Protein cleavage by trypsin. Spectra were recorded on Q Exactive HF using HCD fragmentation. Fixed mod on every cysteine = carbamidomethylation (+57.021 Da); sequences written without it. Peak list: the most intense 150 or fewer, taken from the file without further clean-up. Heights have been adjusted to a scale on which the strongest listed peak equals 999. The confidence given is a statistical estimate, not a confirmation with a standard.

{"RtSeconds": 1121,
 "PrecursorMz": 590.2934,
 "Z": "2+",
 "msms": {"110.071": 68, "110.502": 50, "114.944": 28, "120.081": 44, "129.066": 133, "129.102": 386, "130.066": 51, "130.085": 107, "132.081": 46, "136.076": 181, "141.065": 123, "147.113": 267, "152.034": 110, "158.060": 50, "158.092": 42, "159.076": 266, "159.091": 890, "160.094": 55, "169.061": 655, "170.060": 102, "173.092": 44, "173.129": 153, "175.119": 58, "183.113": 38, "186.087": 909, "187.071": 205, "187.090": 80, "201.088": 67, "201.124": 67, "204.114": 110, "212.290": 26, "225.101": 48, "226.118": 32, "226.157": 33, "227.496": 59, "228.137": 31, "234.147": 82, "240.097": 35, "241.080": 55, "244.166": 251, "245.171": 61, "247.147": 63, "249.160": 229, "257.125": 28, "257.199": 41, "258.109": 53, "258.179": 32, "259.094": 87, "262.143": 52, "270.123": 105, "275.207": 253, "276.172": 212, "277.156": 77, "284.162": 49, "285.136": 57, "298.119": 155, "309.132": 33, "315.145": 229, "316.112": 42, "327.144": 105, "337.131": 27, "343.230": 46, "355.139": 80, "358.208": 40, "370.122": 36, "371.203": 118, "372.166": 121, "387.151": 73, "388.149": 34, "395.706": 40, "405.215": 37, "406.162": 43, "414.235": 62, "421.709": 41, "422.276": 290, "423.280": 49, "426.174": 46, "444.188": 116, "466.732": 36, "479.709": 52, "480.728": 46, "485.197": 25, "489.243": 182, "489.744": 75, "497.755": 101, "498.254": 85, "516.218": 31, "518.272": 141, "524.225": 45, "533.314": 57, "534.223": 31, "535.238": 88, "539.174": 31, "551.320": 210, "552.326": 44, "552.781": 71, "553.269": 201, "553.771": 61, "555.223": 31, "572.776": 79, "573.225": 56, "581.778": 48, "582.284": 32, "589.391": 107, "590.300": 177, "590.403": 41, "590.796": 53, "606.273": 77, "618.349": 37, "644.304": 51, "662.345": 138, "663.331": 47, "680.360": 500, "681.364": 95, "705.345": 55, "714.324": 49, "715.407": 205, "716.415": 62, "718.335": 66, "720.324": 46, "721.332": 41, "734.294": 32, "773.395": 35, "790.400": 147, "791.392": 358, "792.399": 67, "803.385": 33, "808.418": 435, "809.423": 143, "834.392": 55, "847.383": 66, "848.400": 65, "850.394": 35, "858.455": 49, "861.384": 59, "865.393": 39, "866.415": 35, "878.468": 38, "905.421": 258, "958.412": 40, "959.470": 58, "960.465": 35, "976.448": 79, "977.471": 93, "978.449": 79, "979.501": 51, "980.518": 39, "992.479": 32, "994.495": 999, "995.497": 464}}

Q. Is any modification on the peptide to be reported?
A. Negative.

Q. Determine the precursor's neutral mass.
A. The neutral mass is 1178.572 Da, from (m/z − 1.00728) × 2.

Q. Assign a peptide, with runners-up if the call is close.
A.
1) GQWQEEFKK [near certain, 99%]

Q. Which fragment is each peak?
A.
120.081  F immonium
129.102  y1-H2O
130.085  y1-NH3
147.113  y1
158.092  a2
159.091  W immonium
160.094  W immonium iso1
169.061  b2-NH3
186.087  b2
187.090  b2 iso1
240.097  int(QE-H2O)
241.080  int(EE-H2O)
257.199  y2-H2O
258.109  int(QE)
258.179  y2-NH3
259.094  int(EE)
275.207  y2
276.172  int(FK)
315.145  int(QW)
355.139  b3-NH3
372.166  b3
387.151  int(QEE)
388.149  int(EEF-H2O)
395.706  y6-H2O²⁺
405.215  int(EFK)
406.162  int(EEF)
422.276  y3
423.280  y3 iso1
426.174  int(WQE-H2O)
444.188  int(WQE)
489.243  y7-NH3²⁺
489.744  y7-NH3²⁺ iso1
497.755  y7²⁺
498.254  y7²⁺ iso1
534.223  int(QEEF)
551.320  y4
552.326  y4 iso1
552.781  y8-H2O²⁺
553.269  y8-NH3²⁺
553.771  y8-NH3²⁺ iso1
581.778  precursor-NH3²⁺
582.284  precursor-NH3²⁺ iso1
662.345  y5-H2O
663.331  y5-NH3
680.360  y5
681.364  y5 iso1
791.392  y6-NH3
792.399  y6-NH3 iso1
808.418  y6
809.423  y6 iso1
977.471  y7-NH3
994.495  y7
995.497  y7 iso1
Likely interfering peptide: YLAEVATGDDK, 2+, precursor 591.29. Ions: b2 277.156, y5 535.238, y6 606.273, y7 705.345, y9 905.421